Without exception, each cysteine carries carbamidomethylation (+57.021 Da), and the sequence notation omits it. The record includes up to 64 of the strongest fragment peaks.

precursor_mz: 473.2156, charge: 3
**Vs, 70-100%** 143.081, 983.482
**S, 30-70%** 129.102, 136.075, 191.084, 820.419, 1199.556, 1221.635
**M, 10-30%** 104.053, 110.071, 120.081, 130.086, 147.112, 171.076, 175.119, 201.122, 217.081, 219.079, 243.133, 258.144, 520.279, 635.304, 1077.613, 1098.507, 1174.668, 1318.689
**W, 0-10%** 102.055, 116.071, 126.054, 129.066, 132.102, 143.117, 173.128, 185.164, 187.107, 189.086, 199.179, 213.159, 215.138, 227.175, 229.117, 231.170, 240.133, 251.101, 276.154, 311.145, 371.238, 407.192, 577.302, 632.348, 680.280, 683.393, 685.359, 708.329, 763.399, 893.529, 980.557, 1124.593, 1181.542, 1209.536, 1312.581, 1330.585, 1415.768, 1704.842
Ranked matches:
1) SMTDYGKDLMEK (confidence 0.99)
Modifications: none | Theoretical neutral mass: 1416.6265 Da | Error: -1.1 ppm | Bonds covered: 11 of 11 | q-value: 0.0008 | Taxon: Mus musculus | Residues the ladder does not order: none
Identified fragments:
| m/z | ion |
|---|---|
| 102.055 | E immonium |
| 104.053 | M immonium |
| 129.102 | y1-H2O |
| 130.086 | y1-NH3 |
| 136.075 | Y immonium |
| 147.112 | y1 |
| 189.086 | int. TD-CO |
| 191.084 | a2 |
| 201.122 | int. DL-CO |
| 217.081 | int. TD |
| 219.079 | b2 |
| 229.117 | int. DL |
| 258.144 | y2-H2O |
| 276.154 | y2 |
| 407.192 | y3 |
| 520.279 | y4 |
| 635.304 | y5 |
| 763.399 | y6 |
| 820.419 | y7 |
| 983.482 | y8 |
| 1098.507 | y9 |
| 1181.542 | y10-H2O |
| 1199.556 | y10 |
| 1312.581 | y11-H2O |
| 1330.585 | y11 |

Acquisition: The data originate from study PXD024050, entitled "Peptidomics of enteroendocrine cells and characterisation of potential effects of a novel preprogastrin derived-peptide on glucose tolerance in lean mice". The sample was prepared from Mus musculus. Digestion protocol: none (no protease). MS instrument: Q Exactive.